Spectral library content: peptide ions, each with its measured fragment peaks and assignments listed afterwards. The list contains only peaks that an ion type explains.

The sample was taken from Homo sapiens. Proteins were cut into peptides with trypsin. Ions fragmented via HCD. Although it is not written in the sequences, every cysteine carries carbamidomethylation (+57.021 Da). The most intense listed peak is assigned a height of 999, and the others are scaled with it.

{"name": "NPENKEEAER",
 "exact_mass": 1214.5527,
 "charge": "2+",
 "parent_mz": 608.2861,
 "x": [158.093,175.119,184.108,195.077,199.108,212.103,227.103,240.134,258.145,323.135,324.120,341.146,375.199,438.216,504.241,542.257,542.751,551.263,615.276,633.284,761.378,858.396,875.422,986.459,1004.465],
 "y": [115,553,148,376,189,196,310,116,374,142,257,280,335,153,488,98,199,751,131,777,378,210,999,136,377],
 "assignment": ["y1-17","y1","a2","b2-17","int(PE-28)","b2","int(PE)","int(KE-18)","int(KE)","b3-18","b3-17","b3","y3","y7^2","y4","y9-18^2","y9-17^2","y9^2","y5-18","y5","y6","y7-17","y7","y8-18","y8"]}
Probability correct: 0.99